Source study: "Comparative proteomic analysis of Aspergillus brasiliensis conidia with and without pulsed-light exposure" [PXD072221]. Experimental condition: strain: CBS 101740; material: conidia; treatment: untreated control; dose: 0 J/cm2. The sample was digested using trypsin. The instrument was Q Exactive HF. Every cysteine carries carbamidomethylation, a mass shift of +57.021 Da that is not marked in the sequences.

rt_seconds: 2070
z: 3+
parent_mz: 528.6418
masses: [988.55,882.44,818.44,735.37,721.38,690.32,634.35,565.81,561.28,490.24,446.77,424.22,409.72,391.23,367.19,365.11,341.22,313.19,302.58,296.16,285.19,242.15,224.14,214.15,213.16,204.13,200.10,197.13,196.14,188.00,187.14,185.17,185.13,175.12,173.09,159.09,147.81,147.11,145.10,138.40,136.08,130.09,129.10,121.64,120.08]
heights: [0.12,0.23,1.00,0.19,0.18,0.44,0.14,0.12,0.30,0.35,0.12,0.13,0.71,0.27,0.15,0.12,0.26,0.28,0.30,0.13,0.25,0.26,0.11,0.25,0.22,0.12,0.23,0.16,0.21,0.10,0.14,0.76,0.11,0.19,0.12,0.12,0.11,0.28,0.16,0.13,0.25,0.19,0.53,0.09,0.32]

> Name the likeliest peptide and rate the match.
{"VIQIAAGLPSTSKNGK": 0.99}

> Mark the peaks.
147.11: y1 | 204.13: y2 | 634.35: y6 | 721.38: y7 | 818.44: y8 | 409.72: y8^2+ | 988.55: y10 | 565.81: y12^2+ | 213.16: b2 | 341.22: b3 | 129.10: y1-18 | 130.09: y1-17 | 185.17: a2 | 200.10: int(AAG) | 242.15: int(AGL) | 313.19: int(QIA)

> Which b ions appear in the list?
b2 and b3.

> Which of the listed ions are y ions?
y1, y2, y6, y7, y8, y10 and y12.

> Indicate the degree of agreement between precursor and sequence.
The theoretical m/z is 528.6420, which gives an error of -0.4 ppm.